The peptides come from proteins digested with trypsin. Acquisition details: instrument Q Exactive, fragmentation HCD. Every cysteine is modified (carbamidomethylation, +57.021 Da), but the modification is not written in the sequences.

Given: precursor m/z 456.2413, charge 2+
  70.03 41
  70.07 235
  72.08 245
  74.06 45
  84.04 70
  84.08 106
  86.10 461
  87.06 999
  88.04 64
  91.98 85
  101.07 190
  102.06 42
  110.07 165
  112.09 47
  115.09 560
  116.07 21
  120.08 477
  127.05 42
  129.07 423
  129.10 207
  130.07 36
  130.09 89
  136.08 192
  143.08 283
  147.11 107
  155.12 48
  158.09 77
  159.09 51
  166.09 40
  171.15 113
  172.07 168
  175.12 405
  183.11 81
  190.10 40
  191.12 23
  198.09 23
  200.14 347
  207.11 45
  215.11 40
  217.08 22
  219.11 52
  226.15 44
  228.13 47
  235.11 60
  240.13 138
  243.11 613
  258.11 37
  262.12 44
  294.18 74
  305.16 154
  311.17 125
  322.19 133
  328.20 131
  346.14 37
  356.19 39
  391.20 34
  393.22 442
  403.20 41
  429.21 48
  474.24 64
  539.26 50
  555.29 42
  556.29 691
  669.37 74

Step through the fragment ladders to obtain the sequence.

The precursor, m/z 456.2413 with charge state 2+, has neutral mass 910.468 Da.

Start at 19.018 (water plus a proton) and follow the y series from the C-terminus:
y1 175.12: +156.10 = R
y2 322.19: +147.07 = F
y3 393.22: +71.03 = A
y4 556.29: +163.07 = Y
y5 669.37: +113.08 = L/I
Intact peptide (MH+) less the final y ion: 242.11 = maybe N + Q; order not shown

Starting from a proton (1.007), the b series reads from the N-terminus:
b? 129.07: +128.06 = maybe Q, or A + G; order not shown
b? 243.11: +114.04 = N
b? 356.19: +113.08 = L/I

From these steps alone: [128.06]NLYAFR. L = Leu or Ile.

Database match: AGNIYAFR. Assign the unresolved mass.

128.06 Da is AG, whose residues add up to 128.059.
Its calculated mass is 910.466 Da, and the precursor gives 910.468.

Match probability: 99%
Peak assignments:
87.06: Imm-N
556.29: y_4
243.11: b_3
120.08: Imm-F
86.10: Imm-L/I
393.22: y_3
129.07: b_2
175.12: y_1
200.14: internal-NI-CO
136.08: Imm-Y
101.07: a_2
172.07: internal-GN
305.16: y_2-NH3
322.19: y_2
328.20: a_4
158.09: y_1-NH3
669.37: y_5
235.11: internal-YA
219.11: internal-AF
539.26: y_4-NH3
112.09: Imm-R-NH3
228.13: internal-NI
207.11: internal-YA-CO
215.11: a_3
356.19: b_4
391.20: internal-NIY
191.12: internal-AF-CO